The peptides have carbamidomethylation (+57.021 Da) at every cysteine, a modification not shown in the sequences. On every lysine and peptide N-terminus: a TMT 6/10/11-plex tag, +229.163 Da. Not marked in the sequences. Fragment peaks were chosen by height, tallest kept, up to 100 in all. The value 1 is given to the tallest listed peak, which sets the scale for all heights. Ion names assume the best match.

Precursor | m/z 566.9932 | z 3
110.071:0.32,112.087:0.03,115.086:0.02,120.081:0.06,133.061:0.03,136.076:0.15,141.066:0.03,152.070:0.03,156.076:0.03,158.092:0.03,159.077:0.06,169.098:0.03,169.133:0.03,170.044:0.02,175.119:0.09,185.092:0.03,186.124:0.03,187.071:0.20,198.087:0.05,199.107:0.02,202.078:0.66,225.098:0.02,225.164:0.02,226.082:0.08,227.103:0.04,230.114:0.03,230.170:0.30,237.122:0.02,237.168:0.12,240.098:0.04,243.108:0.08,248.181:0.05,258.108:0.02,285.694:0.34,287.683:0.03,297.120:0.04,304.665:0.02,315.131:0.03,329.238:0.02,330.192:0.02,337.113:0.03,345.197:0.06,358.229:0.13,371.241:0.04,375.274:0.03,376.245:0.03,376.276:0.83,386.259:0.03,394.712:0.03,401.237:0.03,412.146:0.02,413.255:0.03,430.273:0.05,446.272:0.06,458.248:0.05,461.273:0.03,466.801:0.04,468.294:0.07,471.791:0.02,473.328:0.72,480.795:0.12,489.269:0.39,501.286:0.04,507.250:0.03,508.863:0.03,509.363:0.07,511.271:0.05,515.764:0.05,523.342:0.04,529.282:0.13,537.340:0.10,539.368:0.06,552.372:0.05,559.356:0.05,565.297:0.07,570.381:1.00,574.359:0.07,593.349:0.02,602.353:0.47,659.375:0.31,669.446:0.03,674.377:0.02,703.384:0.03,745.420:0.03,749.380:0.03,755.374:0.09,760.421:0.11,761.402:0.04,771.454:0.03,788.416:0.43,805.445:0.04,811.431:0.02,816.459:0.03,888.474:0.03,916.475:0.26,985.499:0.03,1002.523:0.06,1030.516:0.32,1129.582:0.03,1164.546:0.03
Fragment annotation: int. GE-CO 159.077 | int. GE 187.071 | int. EQ-CO 230.114 | intact tag 230.170 | y2²⁺ 237.168 | int. EQ-H2O 240.098 | int. QN 243.108 | int. EQ 258.108 | y3²⁺ 285.694 | int. GEQ-H2O 297.120 | int. GEQ 315.131 | b1 358.229 | y1 376.276 | a2 461.273 | y2 473.328 | b2 489.269 | y3-H2O 552.372 | y3 570.381 | a3 574.359 | b3 602.353 | b4 659.375 | y4 669.446 | a5 760.421 | b5 788.416 | b6 916.475 | a7 1002.523 | b7 1030.516 | b8 1129.582
Match: QMIGEQNVPPK [0.99]
Modifications: only the fixed ones | Precursor mass error: +2.2 ppm | Protein: Bestrophin (EU348_12640, A0A411DNP1) | Residues: 274-284 | Precursor neutral mass: 1697.958 Da

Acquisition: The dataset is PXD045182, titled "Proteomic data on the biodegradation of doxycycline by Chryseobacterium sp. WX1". organism=Chryseobacterium sp. P567. Experimental condition: strain: WX1; material: cells; time: 24 h; medium: doxycycline degradation medium. Enzyme: trypsin. The instrument was Orbitrap Exploris 480, and the fragmentation method was HCD.